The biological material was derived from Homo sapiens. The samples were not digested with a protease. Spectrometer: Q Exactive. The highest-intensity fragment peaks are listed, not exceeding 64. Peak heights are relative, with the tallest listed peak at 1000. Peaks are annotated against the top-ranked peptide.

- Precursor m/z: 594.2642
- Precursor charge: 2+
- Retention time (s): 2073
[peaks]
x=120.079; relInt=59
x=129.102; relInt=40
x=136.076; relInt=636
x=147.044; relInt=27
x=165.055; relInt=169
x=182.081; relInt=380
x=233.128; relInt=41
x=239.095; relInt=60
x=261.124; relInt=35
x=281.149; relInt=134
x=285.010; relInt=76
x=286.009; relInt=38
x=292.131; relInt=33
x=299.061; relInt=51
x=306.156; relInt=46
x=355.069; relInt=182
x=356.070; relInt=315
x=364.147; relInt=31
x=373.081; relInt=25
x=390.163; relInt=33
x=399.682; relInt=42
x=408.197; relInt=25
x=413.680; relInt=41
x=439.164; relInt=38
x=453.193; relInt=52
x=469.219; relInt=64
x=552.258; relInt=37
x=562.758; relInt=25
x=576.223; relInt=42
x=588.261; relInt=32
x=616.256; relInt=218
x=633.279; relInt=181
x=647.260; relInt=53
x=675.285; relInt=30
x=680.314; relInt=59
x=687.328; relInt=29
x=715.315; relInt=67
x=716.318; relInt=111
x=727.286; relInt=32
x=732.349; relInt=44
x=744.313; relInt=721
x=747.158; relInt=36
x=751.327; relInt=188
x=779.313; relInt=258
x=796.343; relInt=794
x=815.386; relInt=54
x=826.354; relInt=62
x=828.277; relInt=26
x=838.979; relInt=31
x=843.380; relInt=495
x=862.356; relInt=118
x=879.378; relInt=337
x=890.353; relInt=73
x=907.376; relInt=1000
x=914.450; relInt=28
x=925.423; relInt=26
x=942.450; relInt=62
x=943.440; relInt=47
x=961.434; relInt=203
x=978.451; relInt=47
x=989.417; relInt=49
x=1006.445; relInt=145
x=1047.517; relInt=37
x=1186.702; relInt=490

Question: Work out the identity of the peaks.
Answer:
immonium Y: 136.076
y1: 182.081
a2: 233.128
b2: 261.124
y2: 281.149
PAH internal: 306.156
b6(2+): 390.163
M[+15.9949]YQ internal: 439.164
PAHM[+15.9949] internal: 453.193
b4: 469.219
b5-64: 552.258
HM[+15.9949]YQ internal: 576.223
a5: 588.261
b5: 616.256
b6-64: 715.315
PAHM[+15.9949]YQ internal: 744.313
a6: 751.327
b6: 779.313
b7-64: 843.380
a7: 879.378
b7-17: 890.353
b7: 907.376
b8-64: 942.450
a8: 978.451
b8-17: 989.417
b8: 1006.445

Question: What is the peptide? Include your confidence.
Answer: YPAHM[+15.9949]YQVY
Match probability: 0.99

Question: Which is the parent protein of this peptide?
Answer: Class E basic helix-loop-helix protein 40 (BHLHE40, O14503), residues 29 to 37.

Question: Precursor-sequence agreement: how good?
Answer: The m/z calculates to 594.2631, so the error is +1.8 ppm.

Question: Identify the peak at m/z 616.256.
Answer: The m/z 616.256 peak is b5, meaning the first 5 residues (YPAHM), charge 1+.